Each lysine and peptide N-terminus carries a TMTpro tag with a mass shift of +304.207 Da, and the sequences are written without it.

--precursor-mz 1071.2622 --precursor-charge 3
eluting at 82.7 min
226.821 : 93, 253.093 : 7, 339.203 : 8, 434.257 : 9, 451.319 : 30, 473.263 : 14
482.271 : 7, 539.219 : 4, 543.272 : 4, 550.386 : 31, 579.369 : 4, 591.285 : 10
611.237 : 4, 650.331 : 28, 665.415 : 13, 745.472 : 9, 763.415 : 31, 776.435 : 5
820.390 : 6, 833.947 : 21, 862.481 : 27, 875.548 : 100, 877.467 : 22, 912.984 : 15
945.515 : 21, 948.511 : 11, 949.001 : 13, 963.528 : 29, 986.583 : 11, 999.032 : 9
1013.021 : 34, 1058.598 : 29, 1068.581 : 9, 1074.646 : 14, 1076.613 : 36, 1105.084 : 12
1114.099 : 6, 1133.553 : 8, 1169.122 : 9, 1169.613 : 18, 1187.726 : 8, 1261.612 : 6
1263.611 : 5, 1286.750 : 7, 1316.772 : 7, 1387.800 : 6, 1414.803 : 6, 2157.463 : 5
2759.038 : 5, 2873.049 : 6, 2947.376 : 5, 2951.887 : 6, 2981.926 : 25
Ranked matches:
- ETDIVTLPIQHDSAAELAQPLDVK, near certain, 99%
PTMs: only the fixed ones | Calculated monoisotopic mass: 3210.7633 Da | Precursor mass error: +0.5 ppm | Matched intensity: 70% | Backbone bonds with an ion: 20 of 23 | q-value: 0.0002 | Observed mass: 3210.765 Da | Residues the ladder does not order: T2-D3, P8-I9, P20-L21
Ions assigned:
253.093 → internal HD
339.203 → internal PIQ
434.257 → b1
451.319 → y1
550.386 → y2
591.285 → internal PIQHD
650.331 → b3
665.415 → y3
763.415 → b4
776.435 → b11 2+
833.947 → b12 2+
862.481 → b5
875.548 → y5
877.467 → b13 2+
912.984 → b14 2+
945.515 → b6-H2O
948.511 → b15 2+
963.528 → b6
986.583 → y6-NH3
1013.021 → b16 2+
1058.598 → b7-H2O
1068.581 → y17 2+
1074.646 → y7
1076.613 → b7
1105.084 → b18 2+
1169.122 → b19 2+
1187.726 → y8
1286.750 → b9
1316.772 → y9
1387.800 → y10
1414.803 → b10

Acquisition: Enzymatic digestion was performed using trypsin. The instrument was Orbitrap Fusion Lumos.